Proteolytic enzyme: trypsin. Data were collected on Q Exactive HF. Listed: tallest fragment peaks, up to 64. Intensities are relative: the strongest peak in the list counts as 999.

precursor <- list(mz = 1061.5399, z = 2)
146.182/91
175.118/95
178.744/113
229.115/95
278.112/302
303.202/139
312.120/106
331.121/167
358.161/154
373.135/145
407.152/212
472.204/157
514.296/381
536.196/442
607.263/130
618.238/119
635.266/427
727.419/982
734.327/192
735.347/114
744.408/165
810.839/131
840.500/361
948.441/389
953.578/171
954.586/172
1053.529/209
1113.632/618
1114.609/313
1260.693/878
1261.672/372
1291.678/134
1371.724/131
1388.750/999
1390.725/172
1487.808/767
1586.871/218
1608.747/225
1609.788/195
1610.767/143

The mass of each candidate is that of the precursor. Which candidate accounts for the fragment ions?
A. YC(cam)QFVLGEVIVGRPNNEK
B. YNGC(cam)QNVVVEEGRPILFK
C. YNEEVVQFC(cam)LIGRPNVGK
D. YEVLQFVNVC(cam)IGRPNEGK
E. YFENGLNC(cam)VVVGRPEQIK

C, YNEEVVQFC(cam)LIGRPNVGK.

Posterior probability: 0.99
Matched peaks:
303.202,y3
514.296,y5
727.419,y7
840.500,y8
953.578,y9
1113.632,y10
1260.693,y11
1388.750,y12
1487.808,y13
744.408,y13^2
1586.871,y14
278.112,b2
407.152,b3
536.196,b4
635.266,b5
734.327,b6
1371.724,y12-NH3
618.238,b5-NH3
229.115,int(EV)
358.161,int(EEV)
373.135,int(NEE)
472.204,int(NEEV)
954.586,y9 isotope